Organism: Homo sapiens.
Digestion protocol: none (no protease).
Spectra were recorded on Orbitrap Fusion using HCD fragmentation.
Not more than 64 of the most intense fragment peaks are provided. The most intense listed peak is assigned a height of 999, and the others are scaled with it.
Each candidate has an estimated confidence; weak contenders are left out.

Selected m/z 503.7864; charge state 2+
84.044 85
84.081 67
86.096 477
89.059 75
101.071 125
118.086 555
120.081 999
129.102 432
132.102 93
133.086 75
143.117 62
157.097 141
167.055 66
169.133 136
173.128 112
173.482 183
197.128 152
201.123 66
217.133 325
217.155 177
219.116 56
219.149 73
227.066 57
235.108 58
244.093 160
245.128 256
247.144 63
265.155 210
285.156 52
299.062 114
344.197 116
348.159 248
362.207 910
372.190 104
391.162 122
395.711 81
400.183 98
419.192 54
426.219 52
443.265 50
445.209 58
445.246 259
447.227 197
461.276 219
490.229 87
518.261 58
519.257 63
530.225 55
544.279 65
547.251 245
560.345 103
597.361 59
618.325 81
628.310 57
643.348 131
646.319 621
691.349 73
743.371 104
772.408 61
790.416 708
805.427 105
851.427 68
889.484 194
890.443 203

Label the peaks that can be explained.
86.096 = imm L/I, 118.086 = y1, 120.081 = imm F, 173.128 = a2, 201.123 = b2, 217.155 = y2, 344.197 = internal-PVF, 348.159 = b3, 443.265 = internal-VPVF, 447.227 = b4, 544.279 = b5, 560.345 = y5, 643.348 = b6, 772.408 = b7-H2O, 790.416 = b7, 889.484 = b8

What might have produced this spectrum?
{"SLM[Oxidation]VPVFVV": "firm, 99%"}
Probably co-isolated: GVQDFVPFV, charge 2, m/z 504.26; its peaks: 157.097 = b2, 265.155 = y2, 285.156 = b3, 362.207 = y3, 400.183 = b4, 461.276 = y4, 547.251 = b5, 646.319 = b6, 743.371 = b7, 851.427 = y7, 890.443 = b8